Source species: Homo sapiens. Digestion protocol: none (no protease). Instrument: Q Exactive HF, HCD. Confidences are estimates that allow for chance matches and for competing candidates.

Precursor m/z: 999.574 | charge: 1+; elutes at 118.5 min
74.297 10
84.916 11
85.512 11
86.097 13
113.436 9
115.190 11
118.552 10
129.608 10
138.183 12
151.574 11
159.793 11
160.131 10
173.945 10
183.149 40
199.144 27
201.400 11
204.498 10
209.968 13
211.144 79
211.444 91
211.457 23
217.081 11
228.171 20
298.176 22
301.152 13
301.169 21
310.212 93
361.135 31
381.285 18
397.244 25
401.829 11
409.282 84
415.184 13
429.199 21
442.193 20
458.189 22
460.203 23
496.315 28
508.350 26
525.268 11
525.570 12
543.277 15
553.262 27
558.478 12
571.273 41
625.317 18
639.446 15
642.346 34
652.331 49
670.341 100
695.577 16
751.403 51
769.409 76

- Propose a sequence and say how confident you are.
  1. GSESPIVVVL - 0.99

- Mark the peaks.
  b7 at 670.341, PIV internal at 310.212, PIVV internal at 409.282, b8 at 769.409, b8-H2O at 751.403, b7-H2O at 652.331, b6 at 571.273, a7 at 642.346, b4 at 361.135, b6-H2O at 553.262, PIVVV internal at 508.350, SPIV internal at 397.244, b5 at 458.189, SPI internal at 298.176, a6 at 543.277, y6 at 639.446, L/I immonium at 86.097

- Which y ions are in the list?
  y6.